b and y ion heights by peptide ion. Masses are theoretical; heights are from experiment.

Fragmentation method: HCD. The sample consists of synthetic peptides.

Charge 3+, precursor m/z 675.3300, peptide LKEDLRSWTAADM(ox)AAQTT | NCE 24
120.07 ... 33.0 = y1
221.11 ... 73.4 = y2
242.19 ... 14.6 = b2
349.17 ... 13.9 = y3
371.23 ... 5.0 = b3
486.26 ... 6.4 = b4
514.78 ... 3.9 = b8++
565.30 ... 9.5 = b9++
600.82 ... 9.4 = b10++
693.85 ... 26.7 = b12++
767.37 ... 52.7 = b13++
802.89 ... 85.4 = b14++
838.41 ... 100.0 = b15++
902.44 ... 91.1 = b16++
952.96 ... 15.6 = b17++
1129.60 ... 3.5 = b9
1200.64 ... 3.9 = b10
1271.67 ... 4.1 = b11

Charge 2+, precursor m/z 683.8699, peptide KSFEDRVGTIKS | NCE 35
106.05 ... 2.6 = y1
216.13 ... 32.2 = b2
234.14 ... 100.0 = y2
347.23 ... 6.0 = y3
363.20 ... 5.4 = b3
448.28 ... 2.3 = y4
460.24 ... 3.2 = b8++
492.25 ... 4.6 = b4
505.30 ... 6.8 = y5
510.76 ... 22.5 = b9++
567.30 ... 21.8 = b10++
576.31 ... 10.7 = y10++
604.37 ... 3.6 = y6
607.27 ... 8.5 = b5
619.82 ... 14.0 = y11++
631.35 ... 57.9 = b11++
760.47 ... 23.3 = y7
763.37 ... 12.6 = b6
862.44 ... 5.4 = b7
875.49 ... 19.0 = y8
919.46 ... 8.0 = b8
1004.54 ... 19.7 = y9
1020.51 ... 19.7 = b9
1133.59 ... 79.8 = b10
1151.61 ... 38.1 = y10
1238.64 ... 56.2 = y11

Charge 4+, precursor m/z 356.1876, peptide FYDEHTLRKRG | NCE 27
232.14 ... 0.2 = y2
258.67 ... 0.6 = y4++
289.85 ... 5.3 = y7+++
311.14 ... 0.7 = b2
315.21 ... 2.8 = y5++
332.86 ... 4.3 = y8+++
346.64 ... 0.3 = b5++
360.24 ... 1.2 = y3
365.74 ... 16.7 = y6++
371.20 ... 18.8 = y9+++
425.56 ... 47.9 = y10+++
426.17 ... 0.9 = b3
434.27 ... 26.0 = y7++
498.79 ... 44.7 = y8++
556.30 ... 100.0 = y9++
730.47 ... 0.3 = y6

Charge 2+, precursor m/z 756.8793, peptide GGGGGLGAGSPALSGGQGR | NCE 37
115.05 ... 3.3 = b2
172.07 ... 4.5 = b3
175.12 ... 12.7 = y1
229.09 ... 8.1 = b4
232.14 ... 6.2 = y2
286.11 ... 23.1 = b5
360.20 ... 3.5 = y3
399.20 ... 4.5 = b6
417.22 ... 2.7 = y4
421.73 ... 3.9 = y9++
474.24 ... 16.1 = y5
561.27 ... 32.1 = y6
674.36 ... 17.2 = y7
745.40 ... 8.5 = y8
842.45 ... 100.0 = y9
929.48 ... 20.8 = y10
986.50 ... 68.0 = y11
1057.54 ... 27.8 = y12
1096.54 ... 5.7 = b15
1114.56 ... 70.9 = y13
1227.64 ... 6.2 = y14

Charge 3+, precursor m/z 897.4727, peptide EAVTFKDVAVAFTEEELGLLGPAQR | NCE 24
175.12 ... 2.7 = y1
201.09 ... 0.8 = b2
300.16 ... 1.5 = b3
303.18 ... 2.1 = y2
374.21 ... 0.4 = y3
377.73 ... 0.1 = y7++
401.20 ... 0.9 = b4
462.78 ... 0.4 = y9++
471.27 ... 48.0 = y4
481.25 ... 0.3 = b9++
527.31 ... 0.3 = y10++
528.29 ... 100.0 = y5
530.79 ... 1.1 = b10++
548.27 ... 1.1 = b5
566.31 ... 2.5 = b11++
591.83 ... 0.3 = y11++
639.84 ... 1.7 = b12++
641.37 ... 23.1 = y6
656.35 ... 0.1 = y12++
676.37 ... 0.6 = b6
690.36 ... 2.6 = b13++
706.87 ... 0.2 = y13++
754.46 ... 8.4 = y7
754.89 ... 1.4 = b14++
780.41 ... 0.3 = y14++
791.39 ... 0.7 = b7
811.48 ... 24.7 = y8
819.41 ... 5.1 = b15++
865.46 ... 0.2 = y16++
883.93 ... 11.4 = b16++
890.46 ... 2.9 = b8
924.56 ... 5.2 = y9
940.47 ... 5.1 = b17++
961.50 ... 3.8 = b9
968.98 ... 13.0 = b18++
1008.03 ... 0.2 = y19++
1025.52 ... 6.0 = b19++
1053.61 ... 2.5 = y10
1060.57 ... 9.8 = b10
1082.06 ... 2.5 = b20++
1110.58 ... 1.6 = b21++
1131.60 ... 5.1 = b11
1182.65 ... 1.9 = y11
1258.65 ... 0.1 = b24++
1278.67 ... 3.8 = b12
1311.69 ... 0.8 = y12
1379.72 ... 1.3 = b13
1412.74 ... 0.9 = y13
1508.76 ... 0.8 = b14
1559.81 ... 0.2 = y14
1637.81 ... 0.6 = b15
1766.85 ... 0.4 = b16

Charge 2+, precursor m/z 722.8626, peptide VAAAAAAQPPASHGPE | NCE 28
148.06 ... 0.1 = y1
171.11 ... 6.5 = b2
242.15 ... 16.7 = b3
245.11 ... 1.4 = y2
302.13 ... 1.2 = y3
313.19 ... 18.2 = b4
384.22 ... 24.3 = b5
396.19 ... 1.8 = y8++
439.19 ... 3.8 = y4
455.26 ... 28.9 = b6
460.22 ... 0.3 = y9++
495.74 ... 0.2 = y10++
526.23 ... 2.2 = y5
526.30 ... 17.3 = b7
531.25 ... 0.3 = y11++
566.77 ... 0.6 = y12++
597.26 ... 1.3 = y6
602.29 ... 0.8 = y13++
637.81 ... 0.8 = y14++
654.36 ... 15.9 = b8
673.33 ... 0.1 = y15++
694.32 ... 5.2 = y7
751.41 ... 0.6 = b9
791.37 ... 100.0 = y8
919.43 ... 5.7 = y9
990.46 ... 15.5 = y10
1061.50 ... 13.2 = y11
1132.54 ... 7.6 = y12
1143.59 ... 0.1 = b13
1200.61 ... 0.3 = b14
1203.58 ... 2.1 = y13
1274.61 ... 1.2 = y14

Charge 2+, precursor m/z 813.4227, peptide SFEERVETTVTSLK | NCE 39
147.11 ... 100.0 = y1
235.11 ... 39.9 = b2
260.20 ... 46.1 = y2
347.23 ... 37.4 = y3
364.15 ... 12.2 = b3
448.28 ... 20.8 = y4
489.73 ... 4.4 = b8++
493.19 ... 4.8 = b4
640.31 ... 3.8 = b11++
649.29 ... 30.6 = b5
748.36 ... 10.9 = b6
877.41 ... 53.9 = b7
978.45 ... 30.7 = b8
1079.50 ... 81.2 = b9
1178.57 ... 29.5 = b10
1279.62 ... 12.9 = b11
1366.65 ... 17.9 = b12

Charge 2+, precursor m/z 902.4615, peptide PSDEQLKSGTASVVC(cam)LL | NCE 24
245.19 ... 28.3 = y2
300.12 ... 11.1 = b3
405.22 ... 100.0 = y3
429.16 ... 23.4 = b4
504.29 ... 26.1 = y4
557.22 ... 25.5 = b5
601.29 ... 15.4 = b12++
650.82 ... 53.3 = b13++
670.30 ... 69.8 = b6
700.36 ... 80.8 = b14++
780.37 ... 79.3 = b15++
798.40 ... 34.8 = b7
836.91 ... 88.2 = b16++
1114.54 ... 28.9 = b11
1201.57 ... 21.9 = b12
1300.64 ... 54.6 = b13
1399.71 ... 86.1 = b14

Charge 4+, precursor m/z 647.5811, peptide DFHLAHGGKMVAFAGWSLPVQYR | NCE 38
175.12 ... 43.5 = y1
263.10 ... 3.5 = b2
331.68 ... 23.1 = y5++
338.18 ... 6.7 = y2
400.16 ... 22.7 = b3
466.24 ... 13.1 = y3
513.25 ... 6.8 = b4
547.76 ... 2.7 = b10++
565.31 ... 20.6 = y4
584.28 ... 8.8 = b5
597.30 ... 4.3 = b11++
632.82 ... 4.2 = b12++
662.36 ... 100.0 = y5
721.34 ... 7.4 = b6
770.38 ... 3.0 = b15++
775.45 ... 9.7 = y6
862.48 ... 13.4 = y7

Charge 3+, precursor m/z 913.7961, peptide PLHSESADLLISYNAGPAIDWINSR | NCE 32
175.12 ... 8.1 = y1
211.14 ... 2.8 = b2
262.15 ... 7.2 = y2
348.20 ... 8.1 = b3
376.19 ... 23.9 = y3
419.19 ... 17.1 = b8++
435.24 ... 3.5 = b4
475.73 ... 28.1 = b9++
489.28 ... 14.8 = y4
532.27 ... 19.2 = b10++
536.28 ... 20.8 = y9++
564.28 ... 7.5 = b5
564.79 ... 6.6 = y10++
588.82 ... 3.0 = b11++
632.33 ... 10.6 = b12++
651.31 ... 2.9 = b6
675.36 ... 62.6 = y5
722.35 ... 8.7 = b7
790.38 ... 57.8 = y6
806.40 ... 6.9 = b15++
837.37 ... 43.2 = b8
903.47 ... 24.5 = y7
950.46 ... 90.0 = b9
974.51 ... 14.9 = y8
975.50 ... 6.2 = b19++
1063.54 ... 91.4 = b10
1071.56 ... 80.9 = y9
1128.58 ... 100.0 = y10
1176.63 ... 27.5 = b11
1199.62 ... 40.6 = y11
1263.66 ... 8.9 = b12
1313.66 ... 33.0 = y12
1426.72 ... 1.9 = b13
1476.72 ... 6.1 = y13
1563.76 ... 19.5 = y14
1611.80 ... 2.8 = b15
1668.82 ... 7.3 = b16
1676.84 ... 3.2 = y15